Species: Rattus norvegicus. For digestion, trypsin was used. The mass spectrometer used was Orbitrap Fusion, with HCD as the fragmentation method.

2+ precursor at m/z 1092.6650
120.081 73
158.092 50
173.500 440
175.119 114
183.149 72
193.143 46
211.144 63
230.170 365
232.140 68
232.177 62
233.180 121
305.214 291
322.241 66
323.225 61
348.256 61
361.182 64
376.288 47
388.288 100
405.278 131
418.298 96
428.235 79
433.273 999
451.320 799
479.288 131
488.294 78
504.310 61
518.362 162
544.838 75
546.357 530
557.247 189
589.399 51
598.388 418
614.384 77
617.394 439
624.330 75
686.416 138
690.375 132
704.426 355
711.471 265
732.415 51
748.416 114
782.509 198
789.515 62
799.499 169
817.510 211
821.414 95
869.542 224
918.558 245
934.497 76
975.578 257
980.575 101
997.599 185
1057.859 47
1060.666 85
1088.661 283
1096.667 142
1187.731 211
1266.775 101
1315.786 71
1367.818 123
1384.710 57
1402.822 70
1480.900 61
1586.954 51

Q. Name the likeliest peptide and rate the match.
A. (tmtpro)-QIASLTGLVQSALFK(tmtpro) - 99%

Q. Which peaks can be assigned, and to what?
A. immonium F (120.081), cleaved tag (305.214), a1 (405.278), b1 (433.273), y1 (451.320), a2 (518.362), b2 (546.357), a3 (589.399), y2 (598.388), b3 (617.394), b4-H2O (686.416), b4 (704.426), y3 (711.471), y4 (782.509), a5 (789.515), b5-H2O (799.499), b5 (817.510), y5 (869.542), b6 (918.558), b7 (975.578), y6-NH3 (980.575), y6 (997.599), a8 (1060.666), b8 (1088.661), y7 (1096.667), b9 (1187.731), y9 (1266.775), b10 (1315.786), y10 (1367.818), b11 (1402.822), y11 (1480.900), b13 (1586.954)

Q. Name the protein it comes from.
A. Enhancer trap locus 4 (Etl4, A0A8I6GEH8), residues 621 to 635.

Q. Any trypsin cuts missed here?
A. The peptide contains none.